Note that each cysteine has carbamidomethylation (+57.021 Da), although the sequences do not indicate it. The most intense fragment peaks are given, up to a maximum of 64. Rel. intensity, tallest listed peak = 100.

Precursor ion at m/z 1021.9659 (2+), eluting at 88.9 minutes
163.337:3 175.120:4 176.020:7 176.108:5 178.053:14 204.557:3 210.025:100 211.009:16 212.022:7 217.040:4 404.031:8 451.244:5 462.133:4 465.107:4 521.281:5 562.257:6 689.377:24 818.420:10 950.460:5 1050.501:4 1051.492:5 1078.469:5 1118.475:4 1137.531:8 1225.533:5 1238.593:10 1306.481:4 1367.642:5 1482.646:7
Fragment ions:
689.377 → y6+
818.420 → y7+
1238.593 → y11+
1137.531 → y10+
562.257 → b5+
1367.642 → y12+
521.281 → y4+
1225.533 → b11+
1050.501 → y9+
175.120 → y1+
Match: FTANQNETSTMEPAAFQR (0.99)
Modifications: none
Chemical formula: C86H131N25O31S
Share of listed intensity explained: 28%
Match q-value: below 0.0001
Precursor neutral mass: 2041.917 Da

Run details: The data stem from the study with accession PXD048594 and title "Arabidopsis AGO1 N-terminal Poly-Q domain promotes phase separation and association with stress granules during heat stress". Sample from Arabidopsis thaliana. Enzymatic digestion was performed using trypsin. Spectra from Q Exactive Plus.